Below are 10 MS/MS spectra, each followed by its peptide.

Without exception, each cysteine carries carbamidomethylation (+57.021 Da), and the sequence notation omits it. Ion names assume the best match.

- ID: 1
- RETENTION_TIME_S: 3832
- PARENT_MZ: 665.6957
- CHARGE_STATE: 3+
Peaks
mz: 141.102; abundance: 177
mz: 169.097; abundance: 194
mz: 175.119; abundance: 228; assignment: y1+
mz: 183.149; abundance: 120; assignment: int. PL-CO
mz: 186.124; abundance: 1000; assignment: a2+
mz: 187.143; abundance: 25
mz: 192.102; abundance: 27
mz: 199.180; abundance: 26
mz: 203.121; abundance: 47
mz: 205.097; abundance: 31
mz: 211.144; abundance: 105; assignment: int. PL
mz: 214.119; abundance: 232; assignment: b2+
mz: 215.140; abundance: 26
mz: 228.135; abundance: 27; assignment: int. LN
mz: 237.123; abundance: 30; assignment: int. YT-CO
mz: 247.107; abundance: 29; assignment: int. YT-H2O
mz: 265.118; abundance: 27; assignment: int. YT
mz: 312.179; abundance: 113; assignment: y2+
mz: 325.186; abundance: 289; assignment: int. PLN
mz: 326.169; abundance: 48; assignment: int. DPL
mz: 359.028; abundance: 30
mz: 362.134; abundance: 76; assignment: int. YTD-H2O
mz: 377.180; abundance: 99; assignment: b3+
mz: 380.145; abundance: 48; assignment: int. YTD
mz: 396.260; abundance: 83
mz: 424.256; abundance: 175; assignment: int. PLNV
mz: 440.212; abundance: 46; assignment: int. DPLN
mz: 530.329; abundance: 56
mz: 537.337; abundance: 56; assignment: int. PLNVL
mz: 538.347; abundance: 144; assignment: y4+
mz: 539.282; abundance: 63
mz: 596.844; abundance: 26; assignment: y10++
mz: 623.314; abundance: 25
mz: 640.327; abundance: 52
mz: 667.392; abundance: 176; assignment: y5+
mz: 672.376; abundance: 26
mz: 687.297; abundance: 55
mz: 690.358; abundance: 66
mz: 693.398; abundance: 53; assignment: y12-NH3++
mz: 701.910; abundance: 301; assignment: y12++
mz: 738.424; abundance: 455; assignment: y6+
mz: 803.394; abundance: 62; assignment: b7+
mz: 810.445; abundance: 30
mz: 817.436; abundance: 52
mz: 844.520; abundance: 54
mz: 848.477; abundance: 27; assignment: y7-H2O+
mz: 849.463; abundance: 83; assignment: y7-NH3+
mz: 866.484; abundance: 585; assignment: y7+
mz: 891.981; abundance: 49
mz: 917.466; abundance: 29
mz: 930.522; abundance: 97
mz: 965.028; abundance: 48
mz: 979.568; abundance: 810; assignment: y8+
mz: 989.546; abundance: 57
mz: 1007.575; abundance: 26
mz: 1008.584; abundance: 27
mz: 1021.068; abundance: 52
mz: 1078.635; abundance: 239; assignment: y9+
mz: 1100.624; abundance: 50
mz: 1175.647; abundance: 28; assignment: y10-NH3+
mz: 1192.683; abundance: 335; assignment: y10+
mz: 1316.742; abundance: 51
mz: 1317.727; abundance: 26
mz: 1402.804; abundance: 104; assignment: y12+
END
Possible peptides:
  NVYTDPLNVLQAELLHR (99%)
Order taken from the database: N1-V2, T4-D5, P6-L7

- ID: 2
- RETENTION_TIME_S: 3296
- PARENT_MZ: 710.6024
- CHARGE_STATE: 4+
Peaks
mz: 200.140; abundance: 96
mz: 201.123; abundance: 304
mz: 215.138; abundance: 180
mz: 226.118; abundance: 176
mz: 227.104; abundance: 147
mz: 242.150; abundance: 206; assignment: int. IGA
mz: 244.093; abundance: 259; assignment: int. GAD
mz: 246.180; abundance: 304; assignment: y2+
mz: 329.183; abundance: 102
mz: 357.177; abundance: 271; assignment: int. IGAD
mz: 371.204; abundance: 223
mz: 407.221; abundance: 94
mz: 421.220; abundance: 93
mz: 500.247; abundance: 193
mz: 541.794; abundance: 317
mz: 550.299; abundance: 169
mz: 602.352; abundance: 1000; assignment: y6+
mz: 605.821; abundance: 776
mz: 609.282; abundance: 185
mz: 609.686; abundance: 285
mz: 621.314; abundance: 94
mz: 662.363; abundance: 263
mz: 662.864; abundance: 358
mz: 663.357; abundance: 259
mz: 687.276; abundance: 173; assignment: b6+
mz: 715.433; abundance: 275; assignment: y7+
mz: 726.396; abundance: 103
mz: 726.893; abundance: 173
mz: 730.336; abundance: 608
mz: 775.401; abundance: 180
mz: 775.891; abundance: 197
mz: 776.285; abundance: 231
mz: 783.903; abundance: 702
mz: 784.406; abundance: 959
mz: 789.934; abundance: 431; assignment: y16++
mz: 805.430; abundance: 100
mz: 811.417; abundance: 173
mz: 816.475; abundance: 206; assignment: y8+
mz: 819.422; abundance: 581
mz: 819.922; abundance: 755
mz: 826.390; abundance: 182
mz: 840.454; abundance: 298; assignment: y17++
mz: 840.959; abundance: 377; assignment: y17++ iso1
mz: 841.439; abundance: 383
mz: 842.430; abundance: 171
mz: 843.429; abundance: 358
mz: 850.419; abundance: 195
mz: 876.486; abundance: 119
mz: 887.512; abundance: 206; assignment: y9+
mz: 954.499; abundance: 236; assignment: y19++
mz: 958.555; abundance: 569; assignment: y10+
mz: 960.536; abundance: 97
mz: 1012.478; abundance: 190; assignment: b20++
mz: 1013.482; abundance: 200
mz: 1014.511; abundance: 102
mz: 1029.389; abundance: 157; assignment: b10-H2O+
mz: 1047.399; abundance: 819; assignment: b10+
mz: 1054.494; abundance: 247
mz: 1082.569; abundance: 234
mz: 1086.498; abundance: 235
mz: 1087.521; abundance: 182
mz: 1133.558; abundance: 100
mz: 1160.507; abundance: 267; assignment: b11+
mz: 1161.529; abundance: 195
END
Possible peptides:
  DGVDYHSSADLTGQANHIAATIGADIVK (90%)
Order taken from the database: D1-H6, S7-A9, G13-I18, G23-I26, V27-K28

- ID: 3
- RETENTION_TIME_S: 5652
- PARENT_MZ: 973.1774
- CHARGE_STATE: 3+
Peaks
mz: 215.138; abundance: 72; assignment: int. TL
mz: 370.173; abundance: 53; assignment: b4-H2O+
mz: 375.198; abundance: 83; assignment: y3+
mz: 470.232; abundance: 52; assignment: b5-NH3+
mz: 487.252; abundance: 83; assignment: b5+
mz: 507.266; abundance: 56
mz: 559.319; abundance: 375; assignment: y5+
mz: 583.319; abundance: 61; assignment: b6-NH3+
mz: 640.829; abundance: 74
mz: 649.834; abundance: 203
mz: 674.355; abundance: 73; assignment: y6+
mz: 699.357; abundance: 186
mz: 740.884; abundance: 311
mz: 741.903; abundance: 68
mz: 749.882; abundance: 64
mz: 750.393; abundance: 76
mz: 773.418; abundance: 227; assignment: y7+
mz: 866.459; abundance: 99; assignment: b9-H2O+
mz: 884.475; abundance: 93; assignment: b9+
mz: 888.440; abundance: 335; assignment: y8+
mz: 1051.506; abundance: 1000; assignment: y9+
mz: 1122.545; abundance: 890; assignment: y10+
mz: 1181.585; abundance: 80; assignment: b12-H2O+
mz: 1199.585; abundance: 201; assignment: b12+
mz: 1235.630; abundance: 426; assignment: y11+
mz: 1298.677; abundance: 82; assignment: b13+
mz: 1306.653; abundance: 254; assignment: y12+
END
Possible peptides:
  QATSVINGIEADVVTLALAYDVDAIAER (90%)
Order taken from the database: Q1-V5, I6-I9, E10-D12, V14-L16, A24-I25, A26-R28

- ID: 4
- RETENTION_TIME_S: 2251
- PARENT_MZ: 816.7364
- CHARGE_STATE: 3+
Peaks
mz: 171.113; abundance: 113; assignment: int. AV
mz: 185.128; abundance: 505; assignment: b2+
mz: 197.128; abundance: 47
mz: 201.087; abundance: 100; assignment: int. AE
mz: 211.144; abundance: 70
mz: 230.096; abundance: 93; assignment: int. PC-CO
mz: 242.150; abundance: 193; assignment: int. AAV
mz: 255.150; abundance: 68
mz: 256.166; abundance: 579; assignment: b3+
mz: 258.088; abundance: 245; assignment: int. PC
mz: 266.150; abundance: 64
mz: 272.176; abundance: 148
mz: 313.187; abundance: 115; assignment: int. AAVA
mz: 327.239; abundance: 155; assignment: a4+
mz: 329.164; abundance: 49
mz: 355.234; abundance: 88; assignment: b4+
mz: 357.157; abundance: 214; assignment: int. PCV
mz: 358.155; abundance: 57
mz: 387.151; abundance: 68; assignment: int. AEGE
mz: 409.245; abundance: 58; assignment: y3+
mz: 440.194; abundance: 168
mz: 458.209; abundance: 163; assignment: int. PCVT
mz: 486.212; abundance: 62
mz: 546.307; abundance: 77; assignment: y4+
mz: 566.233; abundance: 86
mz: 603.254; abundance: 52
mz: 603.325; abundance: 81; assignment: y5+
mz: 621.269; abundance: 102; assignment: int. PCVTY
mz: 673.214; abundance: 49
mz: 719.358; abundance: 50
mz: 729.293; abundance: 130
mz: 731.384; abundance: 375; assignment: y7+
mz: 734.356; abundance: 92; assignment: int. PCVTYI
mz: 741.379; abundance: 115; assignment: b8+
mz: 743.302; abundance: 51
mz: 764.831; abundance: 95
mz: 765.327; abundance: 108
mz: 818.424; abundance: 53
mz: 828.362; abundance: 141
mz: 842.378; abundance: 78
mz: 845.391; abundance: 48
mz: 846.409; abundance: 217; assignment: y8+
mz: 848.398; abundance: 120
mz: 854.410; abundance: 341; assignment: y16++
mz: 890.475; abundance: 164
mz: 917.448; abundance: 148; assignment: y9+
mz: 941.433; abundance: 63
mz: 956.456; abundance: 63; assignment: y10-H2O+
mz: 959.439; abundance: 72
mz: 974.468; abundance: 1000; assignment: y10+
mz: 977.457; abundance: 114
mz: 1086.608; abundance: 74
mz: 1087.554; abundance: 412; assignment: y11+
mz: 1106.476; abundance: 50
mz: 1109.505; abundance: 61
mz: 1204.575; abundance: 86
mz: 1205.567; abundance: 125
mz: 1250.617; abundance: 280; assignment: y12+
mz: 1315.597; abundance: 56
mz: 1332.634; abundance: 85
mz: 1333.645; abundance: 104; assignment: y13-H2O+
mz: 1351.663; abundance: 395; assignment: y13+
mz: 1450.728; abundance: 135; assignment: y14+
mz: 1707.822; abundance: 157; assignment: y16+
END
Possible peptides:
  IAAVAEGEPCVTYIGADGAGHYVK (99%)
Order taken from the database: I1-A2, A5-E8, P9-C10, G18-A19, Y22-K24

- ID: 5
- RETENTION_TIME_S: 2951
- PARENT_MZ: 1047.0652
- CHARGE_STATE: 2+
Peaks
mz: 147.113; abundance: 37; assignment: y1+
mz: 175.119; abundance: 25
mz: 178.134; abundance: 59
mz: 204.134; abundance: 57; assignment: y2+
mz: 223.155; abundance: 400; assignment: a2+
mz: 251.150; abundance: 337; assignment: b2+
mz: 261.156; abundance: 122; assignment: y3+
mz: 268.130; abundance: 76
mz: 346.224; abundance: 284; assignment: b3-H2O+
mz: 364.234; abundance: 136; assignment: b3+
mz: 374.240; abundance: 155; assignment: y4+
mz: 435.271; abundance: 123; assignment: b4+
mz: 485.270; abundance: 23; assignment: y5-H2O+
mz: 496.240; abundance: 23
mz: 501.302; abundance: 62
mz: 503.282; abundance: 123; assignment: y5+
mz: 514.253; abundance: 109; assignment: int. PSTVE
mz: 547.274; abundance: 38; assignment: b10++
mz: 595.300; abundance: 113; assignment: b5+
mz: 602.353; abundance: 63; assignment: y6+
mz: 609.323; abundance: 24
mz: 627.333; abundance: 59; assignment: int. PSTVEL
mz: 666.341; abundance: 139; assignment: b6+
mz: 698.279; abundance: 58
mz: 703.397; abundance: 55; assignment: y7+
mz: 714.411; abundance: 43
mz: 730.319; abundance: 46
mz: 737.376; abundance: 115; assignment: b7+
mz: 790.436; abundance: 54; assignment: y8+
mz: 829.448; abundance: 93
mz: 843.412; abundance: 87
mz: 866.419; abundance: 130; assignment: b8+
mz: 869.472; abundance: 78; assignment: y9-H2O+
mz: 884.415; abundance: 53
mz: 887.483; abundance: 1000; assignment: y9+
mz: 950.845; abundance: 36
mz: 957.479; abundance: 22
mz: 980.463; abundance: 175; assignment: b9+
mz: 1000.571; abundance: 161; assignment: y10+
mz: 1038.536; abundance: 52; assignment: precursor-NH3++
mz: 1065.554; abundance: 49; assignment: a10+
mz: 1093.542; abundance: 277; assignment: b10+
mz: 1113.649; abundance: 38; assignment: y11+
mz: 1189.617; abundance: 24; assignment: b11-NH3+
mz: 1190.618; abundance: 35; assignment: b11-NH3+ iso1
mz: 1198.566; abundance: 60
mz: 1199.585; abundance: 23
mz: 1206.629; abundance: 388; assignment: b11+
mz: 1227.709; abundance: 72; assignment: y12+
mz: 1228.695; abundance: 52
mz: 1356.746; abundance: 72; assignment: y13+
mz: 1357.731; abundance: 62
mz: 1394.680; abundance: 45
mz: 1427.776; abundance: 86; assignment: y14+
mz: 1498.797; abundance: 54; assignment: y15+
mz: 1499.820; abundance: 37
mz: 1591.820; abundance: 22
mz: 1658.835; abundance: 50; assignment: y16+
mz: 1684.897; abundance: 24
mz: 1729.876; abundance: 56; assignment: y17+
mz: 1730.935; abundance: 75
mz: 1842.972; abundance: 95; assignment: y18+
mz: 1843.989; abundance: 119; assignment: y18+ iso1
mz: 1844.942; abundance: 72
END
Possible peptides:
  HILACAAENIIPSTVELGGK (90%)
Order taken from the database: H1-I2

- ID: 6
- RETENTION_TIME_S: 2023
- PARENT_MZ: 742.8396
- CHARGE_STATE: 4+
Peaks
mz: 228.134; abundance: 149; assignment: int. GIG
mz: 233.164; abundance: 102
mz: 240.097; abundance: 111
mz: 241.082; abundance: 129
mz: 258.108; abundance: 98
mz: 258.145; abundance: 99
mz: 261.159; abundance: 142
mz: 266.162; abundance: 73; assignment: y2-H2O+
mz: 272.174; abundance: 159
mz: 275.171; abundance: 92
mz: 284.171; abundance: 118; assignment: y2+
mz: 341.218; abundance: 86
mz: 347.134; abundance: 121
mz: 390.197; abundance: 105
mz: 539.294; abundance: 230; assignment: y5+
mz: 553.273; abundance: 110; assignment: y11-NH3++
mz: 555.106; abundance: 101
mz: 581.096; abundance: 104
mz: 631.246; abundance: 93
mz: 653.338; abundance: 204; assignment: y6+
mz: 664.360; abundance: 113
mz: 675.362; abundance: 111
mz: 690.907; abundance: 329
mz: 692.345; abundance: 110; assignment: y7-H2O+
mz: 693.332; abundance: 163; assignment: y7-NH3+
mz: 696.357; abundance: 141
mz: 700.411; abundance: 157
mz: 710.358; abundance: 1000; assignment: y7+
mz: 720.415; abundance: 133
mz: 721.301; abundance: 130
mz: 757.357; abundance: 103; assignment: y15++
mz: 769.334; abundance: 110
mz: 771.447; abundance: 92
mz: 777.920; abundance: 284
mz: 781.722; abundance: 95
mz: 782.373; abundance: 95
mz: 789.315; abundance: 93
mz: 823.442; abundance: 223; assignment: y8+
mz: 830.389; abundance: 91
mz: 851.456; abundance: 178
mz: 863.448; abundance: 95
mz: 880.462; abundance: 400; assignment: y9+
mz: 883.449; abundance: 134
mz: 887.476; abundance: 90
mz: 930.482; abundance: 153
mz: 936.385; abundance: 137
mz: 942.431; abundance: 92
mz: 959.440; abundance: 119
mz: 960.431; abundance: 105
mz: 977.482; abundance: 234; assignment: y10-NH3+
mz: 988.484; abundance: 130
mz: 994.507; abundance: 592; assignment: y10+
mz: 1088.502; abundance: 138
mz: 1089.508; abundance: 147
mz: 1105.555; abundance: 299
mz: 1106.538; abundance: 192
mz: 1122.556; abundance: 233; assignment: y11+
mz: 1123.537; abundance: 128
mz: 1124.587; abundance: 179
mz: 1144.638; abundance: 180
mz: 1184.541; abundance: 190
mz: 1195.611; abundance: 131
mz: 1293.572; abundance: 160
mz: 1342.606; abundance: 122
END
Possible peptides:
  LGWSQYHDTGFYGNGYQNGIGNGPTHK (90%)
Order taken from the database: L1-Y12, G13-Y16, G23-T25, H26-K27

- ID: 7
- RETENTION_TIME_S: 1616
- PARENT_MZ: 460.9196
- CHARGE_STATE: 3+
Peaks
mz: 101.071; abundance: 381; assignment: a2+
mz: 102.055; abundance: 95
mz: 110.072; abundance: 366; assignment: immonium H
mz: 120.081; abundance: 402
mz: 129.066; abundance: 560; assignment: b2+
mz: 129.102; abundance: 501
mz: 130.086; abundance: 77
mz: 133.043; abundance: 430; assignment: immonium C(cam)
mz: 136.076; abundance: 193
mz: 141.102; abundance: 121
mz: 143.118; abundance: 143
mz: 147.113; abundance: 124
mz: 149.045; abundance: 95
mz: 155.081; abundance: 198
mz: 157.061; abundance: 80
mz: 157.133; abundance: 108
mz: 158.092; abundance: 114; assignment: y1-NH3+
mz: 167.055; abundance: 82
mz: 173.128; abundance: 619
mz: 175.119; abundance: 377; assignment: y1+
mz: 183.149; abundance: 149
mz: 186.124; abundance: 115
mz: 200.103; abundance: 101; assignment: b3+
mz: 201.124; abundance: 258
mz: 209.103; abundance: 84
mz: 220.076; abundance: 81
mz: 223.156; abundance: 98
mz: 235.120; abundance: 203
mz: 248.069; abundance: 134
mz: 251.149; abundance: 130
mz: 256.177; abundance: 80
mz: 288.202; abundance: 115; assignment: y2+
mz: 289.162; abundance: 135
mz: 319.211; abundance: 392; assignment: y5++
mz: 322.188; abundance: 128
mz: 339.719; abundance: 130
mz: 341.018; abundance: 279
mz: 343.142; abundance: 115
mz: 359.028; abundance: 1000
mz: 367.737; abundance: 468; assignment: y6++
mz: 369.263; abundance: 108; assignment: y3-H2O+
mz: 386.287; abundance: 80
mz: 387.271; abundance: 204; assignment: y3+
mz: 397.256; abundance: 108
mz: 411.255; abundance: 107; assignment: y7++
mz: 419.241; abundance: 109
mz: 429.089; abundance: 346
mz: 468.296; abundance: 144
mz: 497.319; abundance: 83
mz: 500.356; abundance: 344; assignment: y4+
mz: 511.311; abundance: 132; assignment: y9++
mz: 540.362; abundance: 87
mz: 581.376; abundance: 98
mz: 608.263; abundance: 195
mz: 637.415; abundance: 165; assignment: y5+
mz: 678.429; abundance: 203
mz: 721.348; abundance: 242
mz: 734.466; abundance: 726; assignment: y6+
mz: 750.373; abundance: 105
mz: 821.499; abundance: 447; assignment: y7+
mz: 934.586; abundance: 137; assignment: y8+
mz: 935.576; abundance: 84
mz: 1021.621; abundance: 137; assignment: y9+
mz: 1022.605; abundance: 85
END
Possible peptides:
  AGACSLSPHIVLR (99%)
Order taken from the database: A1-G2

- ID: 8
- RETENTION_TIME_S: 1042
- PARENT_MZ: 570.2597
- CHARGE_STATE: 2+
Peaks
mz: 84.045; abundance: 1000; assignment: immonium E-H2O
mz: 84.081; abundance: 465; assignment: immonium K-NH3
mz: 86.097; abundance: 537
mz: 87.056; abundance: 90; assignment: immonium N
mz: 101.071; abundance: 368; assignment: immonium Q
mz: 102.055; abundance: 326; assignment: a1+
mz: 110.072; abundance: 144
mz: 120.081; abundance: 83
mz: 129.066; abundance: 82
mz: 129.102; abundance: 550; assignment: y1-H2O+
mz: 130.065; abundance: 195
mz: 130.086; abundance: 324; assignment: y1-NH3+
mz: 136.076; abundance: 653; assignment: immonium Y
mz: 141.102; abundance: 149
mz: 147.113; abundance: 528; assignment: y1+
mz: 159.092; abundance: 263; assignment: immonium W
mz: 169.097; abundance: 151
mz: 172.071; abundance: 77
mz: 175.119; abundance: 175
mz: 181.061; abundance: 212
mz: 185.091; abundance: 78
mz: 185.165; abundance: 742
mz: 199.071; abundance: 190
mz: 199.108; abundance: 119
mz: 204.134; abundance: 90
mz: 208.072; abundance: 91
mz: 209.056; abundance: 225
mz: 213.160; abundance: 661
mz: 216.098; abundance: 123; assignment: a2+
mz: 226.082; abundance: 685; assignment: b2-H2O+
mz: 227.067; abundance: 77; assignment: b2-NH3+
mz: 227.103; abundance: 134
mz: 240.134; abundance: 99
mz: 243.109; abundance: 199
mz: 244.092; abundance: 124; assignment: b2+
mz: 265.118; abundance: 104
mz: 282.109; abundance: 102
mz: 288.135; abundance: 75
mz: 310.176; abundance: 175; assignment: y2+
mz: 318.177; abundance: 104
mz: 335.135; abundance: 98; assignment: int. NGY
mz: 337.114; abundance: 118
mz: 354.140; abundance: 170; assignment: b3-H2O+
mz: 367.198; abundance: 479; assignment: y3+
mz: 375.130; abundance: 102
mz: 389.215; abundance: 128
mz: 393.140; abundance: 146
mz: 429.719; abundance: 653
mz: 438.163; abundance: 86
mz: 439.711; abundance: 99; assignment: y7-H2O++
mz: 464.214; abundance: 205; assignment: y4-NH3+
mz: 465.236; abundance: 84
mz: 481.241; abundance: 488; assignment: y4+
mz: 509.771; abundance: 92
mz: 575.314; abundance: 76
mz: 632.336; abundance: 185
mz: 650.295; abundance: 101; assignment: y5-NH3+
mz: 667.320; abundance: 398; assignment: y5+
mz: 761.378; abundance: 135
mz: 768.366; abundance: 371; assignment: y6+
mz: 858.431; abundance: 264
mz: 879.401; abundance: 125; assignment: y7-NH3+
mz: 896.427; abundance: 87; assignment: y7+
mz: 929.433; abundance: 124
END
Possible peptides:
  ENQTWNGYK (99%)
Order taken from the database: E1-N2

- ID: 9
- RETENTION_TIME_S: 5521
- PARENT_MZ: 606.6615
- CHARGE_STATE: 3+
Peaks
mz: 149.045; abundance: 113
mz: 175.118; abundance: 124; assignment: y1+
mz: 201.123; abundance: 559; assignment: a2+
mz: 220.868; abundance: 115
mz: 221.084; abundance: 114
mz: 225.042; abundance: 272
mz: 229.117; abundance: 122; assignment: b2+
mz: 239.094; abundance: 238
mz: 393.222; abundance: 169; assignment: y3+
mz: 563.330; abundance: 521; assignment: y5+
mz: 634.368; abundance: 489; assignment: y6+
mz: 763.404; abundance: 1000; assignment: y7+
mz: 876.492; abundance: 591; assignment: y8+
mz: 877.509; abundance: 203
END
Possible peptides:
  DLTEELQILEAGLFAR (90%)
Order taken from the database: D1-L2, T3-I8, G12-L13, F14-A15

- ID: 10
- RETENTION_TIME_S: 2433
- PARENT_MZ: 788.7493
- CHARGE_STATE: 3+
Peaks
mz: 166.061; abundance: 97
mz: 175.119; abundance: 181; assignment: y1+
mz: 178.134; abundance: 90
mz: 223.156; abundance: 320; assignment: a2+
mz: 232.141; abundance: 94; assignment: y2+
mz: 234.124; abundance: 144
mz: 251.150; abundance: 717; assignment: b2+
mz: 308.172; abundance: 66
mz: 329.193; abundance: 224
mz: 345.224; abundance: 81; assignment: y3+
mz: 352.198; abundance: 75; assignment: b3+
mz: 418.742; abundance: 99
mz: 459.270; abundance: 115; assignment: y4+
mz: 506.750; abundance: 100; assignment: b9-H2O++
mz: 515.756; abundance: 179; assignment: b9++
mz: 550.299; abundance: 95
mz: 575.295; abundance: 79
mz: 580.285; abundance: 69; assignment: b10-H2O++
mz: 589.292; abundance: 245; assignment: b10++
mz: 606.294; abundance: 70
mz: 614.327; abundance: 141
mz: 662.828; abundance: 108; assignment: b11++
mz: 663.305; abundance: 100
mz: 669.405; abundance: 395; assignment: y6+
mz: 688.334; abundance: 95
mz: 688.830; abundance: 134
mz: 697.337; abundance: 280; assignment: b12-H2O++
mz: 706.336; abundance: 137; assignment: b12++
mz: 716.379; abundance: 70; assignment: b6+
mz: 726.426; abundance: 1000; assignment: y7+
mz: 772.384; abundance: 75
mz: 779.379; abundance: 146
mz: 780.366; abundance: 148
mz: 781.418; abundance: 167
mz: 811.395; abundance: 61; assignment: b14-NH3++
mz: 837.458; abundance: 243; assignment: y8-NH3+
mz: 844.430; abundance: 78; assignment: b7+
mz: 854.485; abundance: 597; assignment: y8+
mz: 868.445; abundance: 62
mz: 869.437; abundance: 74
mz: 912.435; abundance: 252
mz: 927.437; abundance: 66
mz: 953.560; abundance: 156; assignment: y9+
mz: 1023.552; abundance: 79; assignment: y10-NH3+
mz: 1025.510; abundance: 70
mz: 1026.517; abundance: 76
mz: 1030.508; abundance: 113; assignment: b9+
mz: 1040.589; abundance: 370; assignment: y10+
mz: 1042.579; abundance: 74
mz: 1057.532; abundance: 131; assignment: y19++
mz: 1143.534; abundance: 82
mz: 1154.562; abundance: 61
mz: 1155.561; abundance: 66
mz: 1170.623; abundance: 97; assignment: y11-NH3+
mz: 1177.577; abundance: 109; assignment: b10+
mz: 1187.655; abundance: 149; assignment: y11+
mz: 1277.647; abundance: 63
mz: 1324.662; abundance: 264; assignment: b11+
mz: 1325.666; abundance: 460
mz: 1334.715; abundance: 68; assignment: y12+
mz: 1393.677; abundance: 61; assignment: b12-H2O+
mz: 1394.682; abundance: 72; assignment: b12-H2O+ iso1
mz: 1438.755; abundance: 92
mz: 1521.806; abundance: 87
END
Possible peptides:
  LHTLNHQGEFFSVQGPLNIGR (99%)
Order taken from the database: L1-H2, L4-H6, G8-E9, P16-L17

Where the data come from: Peptides were generated by digestion with trypsin. The spectra come from Q Exactive HF, and fragmentation was by HCD.